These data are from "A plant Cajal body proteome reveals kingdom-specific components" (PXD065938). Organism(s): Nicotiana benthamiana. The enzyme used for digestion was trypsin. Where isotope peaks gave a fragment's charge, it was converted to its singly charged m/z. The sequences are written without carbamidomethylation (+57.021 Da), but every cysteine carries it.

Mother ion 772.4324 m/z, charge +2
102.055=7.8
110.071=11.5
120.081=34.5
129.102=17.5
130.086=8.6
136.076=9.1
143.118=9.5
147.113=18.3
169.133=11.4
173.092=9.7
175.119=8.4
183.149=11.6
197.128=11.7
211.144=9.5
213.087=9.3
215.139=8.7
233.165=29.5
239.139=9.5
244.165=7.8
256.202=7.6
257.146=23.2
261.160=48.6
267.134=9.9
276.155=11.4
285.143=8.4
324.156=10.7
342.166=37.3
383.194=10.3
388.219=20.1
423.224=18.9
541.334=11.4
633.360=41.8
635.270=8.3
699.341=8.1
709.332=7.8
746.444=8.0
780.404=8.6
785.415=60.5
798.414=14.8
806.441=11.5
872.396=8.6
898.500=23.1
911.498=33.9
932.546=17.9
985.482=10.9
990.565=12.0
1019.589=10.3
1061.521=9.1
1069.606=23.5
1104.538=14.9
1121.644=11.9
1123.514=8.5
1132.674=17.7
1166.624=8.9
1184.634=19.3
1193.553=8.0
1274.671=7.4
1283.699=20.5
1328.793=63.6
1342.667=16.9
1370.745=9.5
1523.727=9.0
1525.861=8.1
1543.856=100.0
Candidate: FLVDHSVLPLFEK 0.60; or FLVDHSVIPIFEK 0.35
Measured neutral mass: 1542.850 Da
Marked peaks, taking the likeliest candidate: {"imm(E)": 102.055, "imm(H)": 110.071, "imm(F)": 120.081, "y1-H2O+": 129.102, "y1-NH3+": 130.086, "y1+": 147.113, "a2+": 233.165, "b2+": 261.160, "y2+": 276.155, "y3+": 423.224, "y5+": 633.360, "b6+": 699.341, "y6+": 746.444, "b7-H2O+": 780.404, "b7+": 798.414, "b8+": 911.498, "y8+": 932.546, "y9+": 1069.606, "b10+": 1121.644, "y10-H2O+": 1166.624, "y10+": 1184.634, "y11+": 1283.699, "precursor+": 1543.856}